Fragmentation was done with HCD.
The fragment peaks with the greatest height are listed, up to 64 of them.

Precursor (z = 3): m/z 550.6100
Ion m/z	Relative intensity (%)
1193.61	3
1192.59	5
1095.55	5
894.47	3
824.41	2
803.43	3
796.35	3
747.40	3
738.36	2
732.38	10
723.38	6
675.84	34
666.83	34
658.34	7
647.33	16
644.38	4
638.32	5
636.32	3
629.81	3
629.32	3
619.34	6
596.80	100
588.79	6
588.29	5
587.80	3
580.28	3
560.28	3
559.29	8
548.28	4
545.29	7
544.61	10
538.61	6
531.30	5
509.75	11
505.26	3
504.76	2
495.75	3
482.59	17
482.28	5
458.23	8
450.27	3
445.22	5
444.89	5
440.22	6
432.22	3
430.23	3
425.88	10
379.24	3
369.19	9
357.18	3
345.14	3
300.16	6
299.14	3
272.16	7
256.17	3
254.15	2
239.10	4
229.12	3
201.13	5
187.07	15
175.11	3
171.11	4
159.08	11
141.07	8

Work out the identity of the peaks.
[(175.11, "y2 +VG"), (369.19, "y4 +GH"), (482.28, "y5 +I"), (619.34, "y6 +H"), (747.40, "y7 +Q"), (894.47, "y8 +F"), (504.76, "y9^2+ +N"), (1095.55, "y10 +S"), (548.28, "y10^2+"), (1192.59, "y11 +P"), (596.80, "y11^2+"), (647.33, "y12^2+ +T"), (675.84, "y13^2+ +G"), (732.38, "y14^2+ +I"), (187.07, "b2 +AD"), (300.16, "b3 +I"), (357.18, "b4 +G"), (458.23, "b5 +T"), (738.36, "b14^2+"), (587.80, "y11-H2O^2+"), (588.29, "y11-NH3^2+"), (638.32, "y12-H2O^2+"), (666.83, "y13-H2O^2+"), (723.38, "y14-H2O^2+"), (440.22, "b5-H2O"), (159.08, "a2"), (272.16, "a3"), (430.23, "a5"), (544.61, "precursor-H2O^3+"), (171.11, "internal IG"), (201.13, "internal DI-CO"), (229.12, "internal DI"), (299.14, "internal PSN"), (505.26, "y9^2+ 13C")]

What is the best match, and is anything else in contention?
ADIGTPSNFQHIGHVG (99%)